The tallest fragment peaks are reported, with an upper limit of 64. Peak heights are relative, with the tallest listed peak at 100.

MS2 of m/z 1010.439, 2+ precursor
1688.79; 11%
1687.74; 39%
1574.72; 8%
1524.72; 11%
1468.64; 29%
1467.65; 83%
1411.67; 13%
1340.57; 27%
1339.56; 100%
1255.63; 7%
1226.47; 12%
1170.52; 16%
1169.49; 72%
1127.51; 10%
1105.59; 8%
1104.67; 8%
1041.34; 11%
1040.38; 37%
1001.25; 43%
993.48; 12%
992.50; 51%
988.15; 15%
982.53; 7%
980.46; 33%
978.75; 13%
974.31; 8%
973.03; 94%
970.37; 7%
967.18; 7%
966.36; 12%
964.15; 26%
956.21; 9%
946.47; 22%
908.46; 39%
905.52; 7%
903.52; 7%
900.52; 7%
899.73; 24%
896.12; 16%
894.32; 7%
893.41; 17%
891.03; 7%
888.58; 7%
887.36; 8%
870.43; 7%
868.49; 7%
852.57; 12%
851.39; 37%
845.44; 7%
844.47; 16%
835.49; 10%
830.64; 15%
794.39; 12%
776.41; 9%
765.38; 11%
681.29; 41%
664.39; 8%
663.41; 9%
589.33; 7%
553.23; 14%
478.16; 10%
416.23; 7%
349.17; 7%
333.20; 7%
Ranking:
- NDSEYRQFEGLQGYQEG | 99%
Molecular formula: C86H122N24O33
Bonds covered: 14 of 16
Specificity: one end was not made by the enzyme
Order taken from the database: N1-D2, S3-E4
Peak identities: 333.20 y3; 553.23 y5; 681.29 y6; 794.39 y7; 851.39 y8; 980.46 y9; 1127.51 y10; 1255.63 y11; 1411.67 y12; 1574.72 y13; 896.12 y15 2+; 765.38 b6; 893.41 b7; 1040.38 b8; 1169.49 b9; 1226.47 b10; 1339.56 b11; 1467.65 b12; 1524.72 b13; 1687.74 b14; 844.47 b14 2+; 908.46 b15 2+; 973.03 b16 2+; 478.16 y4-H2O; 776.41 y7-H2O; 1001.25 p-H2O 2+; 894.32 b7 isotope; 1041.34 b8 isotope; 1170.52 b9 isotope; 1340.57 b11 isotope; 1468.64 b12 isotope; 1688.79 b14 isotope

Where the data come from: Sample conditions: run type: standard; material: synthetic tryptic peptide pool. Spectra from Orbitrap Fusion ETD, fragmentation method CID. The fragment scans are low resolution (about ±0.5 m/z). No biological sample was used; the peptides were synthesised.